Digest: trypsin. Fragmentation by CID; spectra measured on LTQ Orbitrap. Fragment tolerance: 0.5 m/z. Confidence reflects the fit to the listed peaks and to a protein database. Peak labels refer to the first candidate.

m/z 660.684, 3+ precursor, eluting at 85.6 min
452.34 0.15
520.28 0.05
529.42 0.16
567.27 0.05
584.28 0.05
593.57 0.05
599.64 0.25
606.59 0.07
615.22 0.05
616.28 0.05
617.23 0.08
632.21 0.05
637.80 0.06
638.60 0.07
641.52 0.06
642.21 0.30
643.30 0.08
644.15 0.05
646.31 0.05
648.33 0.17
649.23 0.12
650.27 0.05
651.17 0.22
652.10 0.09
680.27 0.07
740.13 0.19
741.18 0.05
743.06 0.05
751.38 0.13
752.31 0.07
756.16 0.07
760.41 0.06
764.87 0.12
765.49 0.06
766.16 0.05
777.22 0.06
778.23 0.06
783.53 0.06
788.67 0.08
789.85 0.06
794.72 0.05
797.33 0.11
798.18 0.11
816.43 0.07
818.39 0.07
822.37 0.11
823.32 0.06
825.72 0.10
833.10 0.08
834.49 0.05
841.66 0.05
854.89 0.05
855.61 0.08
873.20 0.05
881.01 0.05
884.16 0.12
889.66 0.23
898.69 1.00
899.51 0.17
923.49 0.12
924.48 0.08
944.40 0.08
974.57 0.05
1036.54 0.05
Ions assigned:
y4	452.34
b10 2+	529.42
y5	567.27
b13-H2O 2+ or b13-NH3 2+	642.21
b13 2+	651.17
y14 2+	740.13
y7	751.38
y7 iso1	752.31
b15 2+	764.87
y15 2+	797.33
b8	816.43
y8	822.37
y8 iso1	823.32
y16 2+	854.89
y17 2+	898.69
y9	923.49
y9 iso1	924.48
b9	944.40
y10	1036.54
Candidates:
  AISDDTRGKLTAALDSFAK (confident)
PTMs: none
Chemical formula: C85H142N24O30
Theoretical neutral mass: 1979.0324 Da
Share of listed intensity explained: 47%
Backbone bonds with an ion: 12 of 18
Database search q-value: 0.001